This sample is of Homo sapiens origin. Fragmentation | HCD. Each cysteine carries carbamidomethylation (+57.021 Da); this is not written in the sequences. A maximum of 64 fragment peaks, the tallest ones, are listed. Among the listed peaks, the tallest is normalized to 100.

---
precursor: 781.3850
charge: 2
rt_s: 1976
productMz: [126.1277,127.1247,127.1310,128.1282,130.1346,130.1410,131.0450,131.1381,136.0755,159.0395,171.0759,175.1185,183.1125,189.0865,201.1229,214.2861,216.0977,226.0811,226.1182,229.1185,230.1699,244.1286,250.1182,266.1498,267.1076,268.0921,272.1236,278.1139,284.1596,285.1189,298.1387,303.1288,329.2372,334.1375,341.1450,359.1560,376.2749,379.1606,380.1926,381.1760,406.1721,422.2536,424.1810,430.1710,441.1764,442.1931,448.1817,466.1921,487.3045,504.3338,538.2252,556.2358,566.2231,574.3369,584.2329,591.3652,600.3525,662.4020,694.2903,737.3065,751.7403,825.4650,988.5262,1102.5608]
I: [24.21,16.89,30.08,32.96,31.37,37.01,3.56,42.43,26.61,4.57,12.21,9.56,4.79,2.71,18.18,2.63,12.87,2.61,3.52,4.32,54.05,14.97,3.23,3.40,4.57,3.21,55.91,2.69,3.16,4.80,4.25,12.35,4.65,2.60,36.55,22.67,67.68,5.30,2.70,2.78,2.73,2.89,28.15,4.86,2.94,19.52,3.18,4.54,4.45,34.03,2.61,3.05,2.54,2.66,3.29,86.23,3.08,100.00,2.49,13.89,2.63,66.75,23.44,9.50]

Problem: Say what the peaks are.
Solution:
  988.5262 y8
  1102.5608 y9
  159.0395 b1
  272.1236 b2
  359.1560 b3
  737.3065 b6
  341.1450 b3-H2O
  442.1931 b4-H2O
  556.2358 b5-H2O
  131.0450 a1
  244.1286 a2
  285.1189 internal STN-H2O
  303.1288 internal STN
  379.1606 internal TNY
  441.1764 internal NYY
  466.1921 internal STNY
  136.0755 imm Y

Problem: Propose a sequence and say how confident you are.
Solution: [Carbamyl]-DISTNYYASQKKT
Conf.: high, 90%
Other possibilities: none in contention

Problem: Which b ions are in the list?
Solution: b1, b2, b3 and b6.